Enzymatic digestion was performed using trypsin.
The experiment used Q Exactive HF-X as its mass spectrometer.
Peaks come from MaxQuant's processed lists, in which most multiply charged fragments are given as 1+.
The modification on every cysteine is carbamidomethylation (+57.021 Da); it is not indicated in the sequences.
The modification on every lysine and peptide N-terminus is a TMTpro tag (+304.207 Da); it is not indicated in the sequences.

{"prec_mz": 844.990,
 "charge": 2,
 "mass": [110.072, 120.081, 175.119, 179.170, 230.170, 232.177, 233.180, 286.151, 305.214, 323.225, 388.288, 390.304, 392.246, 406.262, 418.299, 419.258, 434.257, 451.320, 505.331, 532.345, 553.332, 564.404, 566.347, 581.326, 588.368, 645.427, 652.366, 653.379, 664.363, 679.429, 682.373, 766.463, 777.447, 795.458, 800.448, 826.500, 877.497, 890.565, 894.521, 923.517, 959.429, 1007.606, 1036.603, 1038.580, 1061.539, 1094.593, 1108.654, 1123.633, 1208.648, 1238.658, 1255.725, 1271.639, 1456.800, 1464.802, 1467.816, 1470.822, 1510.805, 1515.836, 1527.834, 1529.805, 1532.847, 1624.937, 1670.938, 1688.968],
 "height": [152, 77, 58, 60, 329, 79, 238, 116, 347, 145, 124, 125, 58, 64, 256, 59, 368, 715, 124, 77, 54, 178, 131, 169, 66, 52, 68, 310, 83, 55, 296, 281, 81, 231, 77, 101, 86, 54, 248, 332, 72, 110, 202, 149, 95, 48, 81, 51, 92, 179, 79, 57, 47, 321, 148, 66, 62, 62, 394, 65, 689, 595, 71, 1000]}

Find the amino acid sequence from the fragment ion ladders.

The 2+ precursor ion, m/z 844.990, has neutral mass 1687.965 Da.

y ions: C-terminus first, starting mass water plus a proton (19.018):
y1 451.320: +432.302 = K(+304.21)
y2 566.347: +115.027 = D
y3 653.379: +87.032 = S
y4 766.463: +113.084 = L/I
y5 894.521: +128.058 = Q
y6 1007.606: +113.085 = L/I
y7 1108.654: +101.048 = T
y8 1255.725: +147.071 = F
The last y ion falls 433.25 short of MH+, which corresponds to E with the terminal +304.21

Take a proton (1.007) as the start and read the b series from the N-terminus:
b1 434.257: +433.250 = E with the terminal +304.21
b2 581.326: +147.069 = F
b3 682.373: +101.047 = T
b4 795.458: +113.085 = L/I
b5 923.517: +128.059 = Q
b6 1036.603: +113.086 = L/I
b7 1123.633: +87.030 = S
b8 1238.658: +115.025 = D
Gap between the last b ion and the whole peptide (MH+, less water): 432.30 = K(+304.21)

matched_peptide = EFTIQLSDK; calculated_mass = 1687.964 Da. Note that the steps do not separate L from I.

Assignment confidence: 99%
Peak assignments: 1688.968 (precursor), 451.320 (y1), 434.257 (b1), 305.214 (tag ion), 923.517 (b5), 653.379 (y3), 682.373 (b3), 766.463 (y4), 894.521 (y5), 795.458 (b4), 1036.603 (b6), 1238.658 (b8), 581.326 (b2), 566.347 (y2), 1007.606 (y6), 877.497 (y5-NH3), 664.363 (b3-H2O), 777.447 (b4-H2O), 1108.654 (y7), 1255.725 (y8), 120.081 (Imm-F), 406.262 (a1), 553.332 (a2), 1123.633 (b7)